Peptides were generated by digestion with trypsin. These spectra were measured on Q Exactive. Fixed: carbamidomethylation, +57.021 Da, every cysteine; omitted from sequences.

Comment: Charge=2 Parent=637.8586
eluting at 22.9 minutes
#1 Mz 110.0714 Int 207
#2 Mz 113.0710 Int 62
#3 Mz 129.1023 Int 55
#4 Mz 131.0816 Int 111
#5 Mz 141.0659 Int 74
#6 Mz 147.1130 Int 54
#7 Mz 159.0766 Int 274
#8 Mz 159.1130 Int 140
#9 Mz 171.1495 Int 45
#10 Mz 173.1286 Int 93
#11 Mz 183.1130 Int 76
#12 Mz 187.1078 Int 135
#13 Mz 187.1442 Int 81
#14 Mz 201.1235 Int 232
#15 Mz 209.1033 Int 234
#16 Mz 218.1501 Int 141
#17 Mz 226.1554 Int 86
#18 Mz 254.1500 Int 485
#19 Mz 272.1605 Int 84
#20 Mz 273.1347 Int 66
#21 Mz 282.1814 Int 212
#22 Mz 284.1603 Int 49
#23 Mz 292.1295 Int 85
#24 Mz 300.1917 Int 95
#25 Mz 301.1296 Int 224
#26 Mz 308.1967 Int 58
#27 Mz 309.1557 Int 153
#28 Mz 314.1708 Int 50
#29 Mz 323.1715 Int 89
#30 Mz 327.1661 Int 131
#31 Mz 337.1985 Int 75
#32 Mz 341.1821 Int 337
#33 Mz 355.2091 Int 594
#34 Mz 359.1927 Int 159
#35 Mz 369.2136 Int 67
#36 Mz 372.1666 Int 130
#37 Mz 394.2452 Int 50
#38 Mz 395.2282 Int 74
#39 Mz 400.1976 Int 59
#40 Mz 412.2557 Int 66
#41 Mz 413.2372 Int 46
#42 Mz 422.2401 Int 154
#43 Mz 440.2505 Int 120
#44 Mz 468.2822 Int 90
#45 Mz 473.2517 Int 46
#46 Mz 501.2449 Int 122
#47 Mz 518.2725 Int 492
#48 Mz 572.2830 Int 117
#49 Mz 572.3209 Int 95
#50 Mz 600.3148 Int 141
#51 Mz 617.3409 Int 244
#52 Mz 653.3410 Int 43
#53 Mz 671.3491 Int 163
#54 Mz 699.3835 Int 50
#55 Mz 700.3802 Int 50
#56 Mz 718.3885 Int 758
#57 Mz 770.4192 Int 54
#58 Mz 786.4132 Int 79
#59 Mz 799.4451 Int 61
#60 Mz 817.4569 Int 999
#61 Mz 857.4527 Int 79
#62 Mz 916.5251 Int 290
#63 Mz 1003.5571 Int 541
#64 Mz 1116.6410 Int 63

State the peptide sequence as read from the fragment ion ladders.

For the precursor at m/z 637.8586 in charge state 2+, the neutral mass is 1273.703 Da.

From the C-terminus, the y series, with water plus one proton (19.018) as its origin:
y1 147.1130: +128.0952 = K
y2 218.1501: +71.0371 = A
y3 355.2091: +137.0590 = H
y4 518.2725: +163.0634 = Y
y5 617.3409: +99.0684 = V
y6 718.3885: +101.0476 = T
y7 817.4569: +99.0684 = V
y8 916.5251: +99.0682 = V
y9 1003.5571: +87.0320 = S
y10 1116.6410: +113.0839 = L/I
The whole peptide (MH+) lies 158.07 above the last y ion, matching maybe A + S, or G + T; order not shown

Beginning at a proton (1.007), read the b ions from the N-terminus:
b2 159.0766: +158.0693 = maybe A + S, or G + T; order not shown
b3 272.1605: +113.0839 = L/I
b4 359.1927: +87.0322 = S

From these steps alone: (158.0693 Da)LSVVTVYHAK. L is written for L/I.

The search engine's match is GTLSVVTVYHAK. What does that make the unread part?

158.0693: GT, 158.069 by calculation
Its calculated mass is 1273.703 Da, and the precursor gives 1273.703.

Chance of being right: 0.99
Explained peaks:
| m/z | ion |
|---|---|
| 817.4569 | y7 |
| 718.3885 | y6 |
| 355.2091 | y3 |
| 1003.5571 | y9 |
| 518.2725 | y4 |
| 254.1500 | b3-H2O |
| 341.1821 | b4-H2O |
| 916.5251 | y8 |
| 159.0766 | b2 |
| 617.3409 | y5 |
| 209.1033 | HA internal |
| 201.1235 | y2-NH3 |
| 301.1296 | YH internal |
| 282.1814 | LSV-H2O internal |
| 110.0714 | H immonium |
| 359.1927 | b4 |
| 218.1501 | y2 |
| 600.3148 | y5-NH3 |
| 159.1130 | SV-CO internal |
| 187.1078 | SV internal |
| 372.1666 | YHA internal |
| 501.2449 | y4-NH3 |
| 440.2505 | b5-H2O |
| 131.0816 | a2 |
| 300.1917 | LSV internal |
| 272.1605 | b3 |
| 337.1985 | y3-H2O |
| 141.0659 | b2-H2O |
| 273.1347 | YH-CO internal |
| 1116.6410 | y10 |
| 799.4451 | y7-H2O |
| 400.1976 | VYH internal |
| 129.1023 | y1-H2O |
| 147.1130 | y1 |
| 700.3802 | y6-H2O |